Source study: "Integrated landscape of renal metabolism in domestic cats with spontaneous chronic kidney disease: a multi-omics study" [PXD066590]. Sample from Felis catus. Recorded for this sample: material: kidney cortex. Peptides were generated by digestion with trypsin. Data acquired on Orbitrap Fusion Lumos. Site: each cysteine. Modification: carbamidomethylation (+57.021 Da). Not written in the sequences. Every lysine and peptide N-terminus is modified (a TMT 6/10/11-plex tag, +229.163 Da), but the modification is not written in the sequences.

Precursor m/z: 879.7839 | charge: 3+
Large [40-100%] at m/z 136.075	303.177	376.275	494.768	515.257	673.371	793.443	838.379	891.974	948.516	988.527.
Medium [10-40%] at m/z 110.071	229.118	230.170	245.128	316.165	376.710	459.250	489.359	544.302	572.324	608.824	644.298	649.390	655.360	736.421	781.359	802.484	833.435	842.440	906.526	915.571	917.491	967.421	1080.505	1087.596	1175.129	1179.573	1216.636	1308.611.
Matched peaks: y(3) at 303.177; y(5) at 515.257; y(6) at 644.298; y(7) at 781.359; y(8) at 838.379; y(9) at 967.421; y(10) at 1080.505; y(11) at 1179.573; y(12) at 1308.611; b(3) at 572.324; b(4) at 673.371; b(6) at 917.491; b(7) at 988.527; b(8) at 1087.596; b(9) at 1216.636; b(4)-H2O at 655.360; int(VE) at 229.118; int(PF) at 245.128; int(PFA) at 316.165; immonium H at 110.071; tag ion at 230.170
Candidates, best first:
* DVQTPFAVELEVLEGHEPDAGR, 0.99
Modified residues: only the fixed ones
Mass error: +0.5 ppm
Bonds covered: 15 of 21
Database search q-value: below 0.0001
Source protein: Acyl-CoA thioesterase 2 (LOC101092274, A0ABI8A1C5)
Protein's organism: Felis catus
Measured neutral mass: 2636.330 Da
Residues the ladder does not order: D1-Q3, P5-F6, P18-D19, A20-R22